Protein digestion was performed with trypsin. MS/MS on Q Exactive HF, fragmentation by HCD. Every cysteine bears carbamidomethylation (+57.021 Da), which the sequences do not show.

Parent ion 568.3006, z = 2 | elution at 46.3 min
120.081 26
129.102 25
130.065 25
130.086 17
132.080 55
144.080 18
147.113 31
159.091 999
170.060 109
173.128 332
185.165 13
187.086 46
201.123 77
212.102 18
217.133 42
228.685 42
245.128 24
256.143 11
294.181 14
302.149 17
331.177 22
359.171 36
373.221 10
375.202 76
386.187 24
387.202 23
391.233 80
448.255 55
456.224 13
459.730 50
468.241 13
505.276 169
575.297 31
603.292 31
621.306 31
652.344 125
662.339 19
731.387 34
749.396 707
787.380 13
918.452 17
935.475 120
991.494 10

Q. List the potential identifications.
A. SLWPFGGPFK - 99%

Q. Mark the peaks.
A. imm. F = 120.081 | y1-H2O = 129.102 | y1-NH3 = 130.086 | y1 = 147.113 | imm. W = 159.091 | a2 = 173.128 | b2 = 201.123 | int GGP = 212.102 | int PF-CO = 217.133 | int PF = 245.128 | y2 = 294.181 | int PFG = 302.149 | int PFGG = 359.171 | y3-H2O = 373.221 | y7^2 = 375.202 | b3 = 387.202 | y3 = 391.233 | y4 = 448.255 | int PFGGP = 456.224 | y8-NH3^2 = 459.730 | y8^2 = 468.241 | y5 = 505.276 | int PFGGPF = 603.292 | y6 = 652.344 | y7 = 749.396 | y8-NH3 = 918.452 | y8 = 935.475

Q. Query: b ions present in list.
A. b2 and b3.

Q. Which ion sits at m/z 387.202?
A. m/z 387.202 represents b3, namely the first 3 residues (SLW), charge 1+.

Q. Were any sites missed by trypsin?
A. Missed sites: 0.

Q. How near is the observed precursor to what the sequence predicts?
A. Taking 568.3004 as the calculated m/z, the error equals +0.4 ppm.